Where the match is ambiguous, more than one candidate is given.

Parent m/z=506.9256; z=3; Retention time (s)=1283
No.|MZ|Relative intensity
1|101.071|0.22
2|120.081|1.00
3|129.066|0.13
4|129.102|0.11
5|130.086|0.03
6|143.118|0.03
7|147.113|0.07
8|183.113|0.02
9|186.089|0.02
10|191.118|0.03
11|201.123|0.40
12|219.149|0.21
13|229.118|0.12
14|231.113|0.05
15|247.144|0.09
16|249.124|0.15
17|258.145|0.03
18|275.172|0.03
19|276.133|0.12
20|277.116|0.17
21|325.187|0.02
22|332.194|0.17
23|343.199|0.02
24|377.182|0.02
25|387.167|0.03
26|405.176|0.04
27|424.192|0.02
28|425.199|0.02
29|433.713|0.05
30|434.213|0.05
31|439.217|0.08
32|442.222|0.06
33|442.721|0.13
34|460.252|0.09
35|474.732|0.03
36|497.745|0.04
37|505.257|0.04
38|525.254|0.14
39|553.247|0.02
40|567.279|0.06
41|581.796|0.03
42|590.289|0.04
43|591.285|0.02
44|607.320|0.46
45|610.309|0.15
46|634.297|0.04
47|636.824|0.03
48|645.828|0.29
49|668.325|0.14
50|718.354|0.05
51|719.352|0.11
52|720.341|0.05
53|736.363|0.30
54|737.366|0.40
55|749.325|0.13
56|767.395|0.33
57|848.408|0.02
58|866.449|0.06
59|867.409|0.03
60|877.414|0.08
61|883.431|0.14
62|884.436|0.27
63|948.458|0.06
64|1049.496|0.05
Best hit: DLAGITAKDEAMQR
P(correct): 99%
Theoretical neutral mass: 1517.7508 Da | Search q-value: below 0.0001 | Residues whose order the peaks leave open: D1-L2, M12-R14
Peak annotations:
mz,ion
101.07,Imm-Q
201.12,a2
229.12,b2
343.20,int(AGIT)
434.21,y3
439.22,y7^2+
474.73,y8^2+
505.26,y4
525.25,y9^2+
581.80,y10^2+
610.31,y11^2+
634.30,y5
636.82,y12-18^2+
645.83,y12^2+
749.33,y6
877.41,y7
948.46,y8
1049.50,y9
Likely also present: GAFEFQGQK (2+, m/z 506.25): b2 129.07, y1 147.11, y2 275.17, b3 276.13, y3 332.19, b4 405.18, y4 460.25, y5 607.32, y6 736.36, y7 883.43

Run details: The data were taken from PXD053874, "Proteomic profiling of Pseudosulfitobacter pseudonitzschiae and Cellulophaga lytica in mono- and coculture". Species in the dataset: Cellulophaga lytica and Pseudosulfitobacter pseudonitzschiae. Sample details: material: cells from agar colonies; medium: RMAR agar (1.2% agar). Peptides were generated by digestion with trypsin. Acquisition details: instrument Orbitrap Exploris 480, fragmentation HCD.